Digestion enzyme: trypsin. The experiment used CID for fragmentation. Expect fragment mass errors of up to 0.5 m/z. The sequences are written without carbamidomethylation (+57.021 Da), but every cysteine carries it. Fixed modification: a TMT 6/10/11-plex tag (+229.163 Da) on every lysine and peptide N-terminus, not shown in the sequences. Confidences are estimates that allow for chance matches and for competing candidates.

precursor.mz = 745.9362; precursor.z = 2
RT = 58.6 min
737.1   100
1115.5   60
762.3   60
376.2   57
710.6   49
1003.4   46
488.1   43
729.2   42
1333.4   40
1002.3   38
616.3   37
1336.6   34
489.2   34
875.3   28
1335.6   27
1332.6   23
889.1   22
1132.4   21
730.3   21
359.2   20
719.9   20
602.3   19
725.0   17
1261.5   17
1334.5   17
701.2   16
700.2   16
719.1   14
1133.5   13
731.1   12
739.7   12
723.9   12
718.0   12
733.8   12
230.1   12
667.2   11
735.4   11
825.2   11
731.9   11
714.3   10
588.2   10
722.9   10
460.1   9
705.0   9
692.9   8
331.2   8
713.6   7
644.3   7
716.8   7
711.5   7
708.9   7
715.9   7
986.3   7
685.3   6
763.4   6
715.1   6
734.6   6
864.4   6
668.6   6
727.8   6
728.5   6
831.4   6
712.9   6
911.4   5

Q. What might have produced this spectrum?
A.
* EEQICLLK (high, 99%)

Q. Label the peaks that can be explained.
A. 376.2 = y(1); 602.3 = y(3); 762.3 = y(4); 875.3 = y(5); 1003.4 = y(6); 1132.4 = y(7); 488.1 = b(2); 616.3 = b(3); 729.2 = b(4); 889.1 = b(5); 1002.3 = b(6); 1115.5 = b(7); 986.3 = y(6)-17; 331.2 = a(1); 460.1 = a(2); 588.2 = a(3); 701.2 = a(4); 359.2 = b(1) or y(1)-17; 737.1 = parent-18(2+); 730.3 = b(4)+i; 763.4 = y(4)+i; 1133.5 = y(7)+i

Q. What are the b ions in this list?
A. b2, b3, b4, b5, b6 and b7.

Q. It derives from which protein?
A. Golgin subfamily A member 4 (Golga4, Q91VW5), residues 1493 to 1500.